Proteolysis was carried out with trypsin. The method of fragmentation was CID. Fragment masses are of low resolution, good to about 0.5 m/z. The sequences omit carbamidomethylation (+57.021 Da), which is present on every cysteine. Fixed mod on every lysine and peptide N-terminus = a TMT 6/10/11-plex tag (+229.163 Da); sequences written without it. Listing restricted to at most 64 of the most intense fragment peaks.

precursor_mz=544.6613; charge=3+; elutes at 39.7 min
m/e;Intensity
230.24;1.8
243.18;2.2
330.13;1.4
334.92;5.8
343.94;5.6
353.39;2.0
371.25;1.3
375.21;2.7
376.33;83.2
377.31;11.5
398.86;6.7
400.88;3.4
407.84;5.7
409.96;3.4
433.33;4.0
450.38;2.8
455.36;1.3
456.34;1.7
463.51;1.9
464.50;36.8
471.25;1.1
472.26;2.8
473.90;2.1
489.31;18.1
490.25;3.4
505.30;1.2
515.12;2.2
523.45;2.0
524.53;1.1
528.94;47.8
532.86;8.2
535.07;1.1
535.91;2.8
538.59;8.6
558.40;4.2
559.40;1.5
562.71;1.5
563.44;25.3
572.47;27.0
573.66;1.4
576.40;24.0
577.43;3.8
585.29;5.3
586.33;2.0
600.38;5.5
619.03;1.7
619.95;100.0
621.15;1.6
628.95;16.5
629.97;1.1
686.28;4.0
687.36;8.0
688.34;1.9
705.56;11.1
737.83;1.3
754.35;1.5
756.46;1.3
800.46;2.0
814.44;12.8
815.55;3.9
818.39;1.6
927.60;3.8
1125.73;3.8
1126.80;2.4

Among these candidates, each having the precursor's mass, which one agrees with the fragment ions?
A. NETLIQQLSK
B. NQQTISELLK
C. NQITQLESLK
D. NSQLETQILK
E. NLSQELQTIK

Option C, NQITQLESLK.

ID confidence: 99%
Peak annotations:
619.95,b9-H2O^2
376.33,y1
528.94,b7^2
464.50,b6^2
572.47,b8^2
563.44,b8-H2O^2
576.40,y3
489.31,y2
628.95,b9^2
814.44,b5
377.31,y1+i
705.56,y4
538.59,parent-H2O^3
687.36,y4-H2O
398.86,b5-H2O^2
407.84,b5^2
585.29,b3
558.40,y3-H2O
686.28,b4
815.55,b5+i
577.43,y3+i
927.60,b6
490.25,y2+i
400.88,y5-H2O^2
409.96,y5^2
473.90,y6^2
353.39,y4^2
586.33,b3+i
688.34,y4-H2O+i
559.40,y3-H2O+i